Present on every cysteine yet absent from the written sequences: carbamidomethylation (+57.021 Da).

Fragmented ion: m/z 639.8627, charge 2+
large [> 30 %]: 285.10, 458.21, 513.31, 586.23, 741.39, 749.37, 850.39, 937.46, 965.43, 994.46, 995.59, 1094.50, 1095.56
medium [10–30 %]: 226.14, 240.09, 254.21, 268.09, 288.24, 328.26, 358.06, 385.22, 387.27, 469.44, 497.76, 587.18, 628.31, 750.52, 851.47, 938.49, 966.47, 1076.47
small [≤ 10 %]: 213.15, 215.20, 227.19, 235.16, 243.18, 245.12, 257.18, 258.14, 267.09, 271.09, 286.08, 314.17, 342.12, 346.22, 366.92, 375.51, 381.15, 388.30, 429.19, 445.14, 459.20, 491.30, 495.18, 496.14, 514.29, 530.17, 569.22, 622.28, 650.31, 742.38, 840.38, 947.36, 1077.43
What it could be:
1. NGIGPVIDQPIR: almost certain, 99%
Chemical formula: C56H95N17O17
Precursor mass error: +1.3 ppm
Intensity explained: 47%
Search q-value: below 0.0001
From protein: Uroporphyrinogen decarboxylase (hemE, P32395)
Location: 94-105
Neutral mass: 1277.711 Da
Interpreted peaks: 288.24 is y2, 385.22 is y3, 513.31 is y4, 628.31 is y5, 741.39 is y6, 840.38 is y7, 937.46 is y8, 469.44 is y8++, 994.46 is y9, 497.76 is y9++, 285.10 is b3, 342.12 is b4, 271.09 is y2-NH3, 495.18 is y4-H2O, 267.09 is b3-H2O, 268.09 is b3-NH3, 749.37 is b8-NH3, 257.18 is a3, 314.17 is a4, 514.29 is y4 13C, 742.38 is y6 13C, 750.52 is b8-NH3 13C, 938.49 is y8 13C, 995.59 is y9 13C

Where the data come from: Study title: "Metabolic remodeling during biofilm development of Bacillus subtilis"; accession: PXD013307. organism=Bacillus subtilis subsp. subtilis NCIB 3610 = ATCC 6051 = DSM 10. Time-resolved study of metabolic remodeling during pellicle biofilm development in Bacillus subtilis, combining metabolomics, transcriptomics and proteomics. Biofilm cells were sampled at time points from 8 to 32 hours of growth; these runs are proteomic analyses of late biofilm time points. Recorded for this sample: strain: NCIB 3610; material: pellicle biofilm cells; time: 32 h. The digest was prepared with trypsin. Note that fragmentation was by HCD. Expect fragment mass errors of up to 0.5 m/z.